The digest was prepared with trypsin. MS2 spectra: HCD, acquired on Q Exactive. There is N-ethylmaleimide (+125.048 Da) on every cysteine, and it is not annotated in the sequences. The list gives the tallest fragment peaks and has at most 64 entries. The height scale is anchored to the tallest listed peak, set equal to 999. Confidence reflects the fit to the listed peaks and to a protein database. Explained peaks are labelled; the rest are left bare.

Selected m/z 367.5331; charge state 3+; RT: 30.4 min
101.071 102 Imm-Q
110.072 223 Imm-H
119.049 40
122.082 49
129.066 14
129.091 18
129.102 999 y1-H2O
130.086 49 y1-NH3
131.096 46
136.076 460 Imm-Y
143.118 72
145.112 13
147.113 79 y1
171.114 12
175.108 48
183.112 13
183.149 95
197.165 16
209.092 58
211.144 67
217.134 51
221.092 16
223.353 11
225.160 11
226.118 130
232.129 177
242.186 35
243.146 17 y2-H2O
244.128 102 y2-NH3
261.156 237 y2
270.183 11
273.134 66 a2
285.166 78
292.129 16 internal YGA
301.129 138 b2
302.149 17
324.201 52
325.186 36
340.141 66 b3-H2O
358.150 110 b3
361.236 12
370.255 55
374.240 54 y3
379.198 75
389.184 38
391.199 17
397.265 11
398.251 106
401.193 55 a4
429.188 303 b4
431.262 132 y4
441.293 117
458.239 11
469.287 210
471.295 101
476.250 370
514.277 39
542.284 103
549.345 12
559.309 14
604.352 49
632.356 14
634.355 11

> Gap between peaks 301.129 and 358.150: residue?
Peak-to-peak difference 57.021; matches glycine (G), residue mass 57.021.

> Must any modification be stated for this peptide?
No, nothing to report.

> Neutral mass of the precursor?
Neutral mass = 3 × (m/z − 1.00728) = 1099.577 Da.

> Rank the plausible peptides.
HYGALQGLNK
ID confidence: firm
Other contenders: none
Probable second peptide in the scan: RQLAYPINK (3+), giving b2 285.17, b3 398.25, b4 469.29, y4 471.30, y5 634.36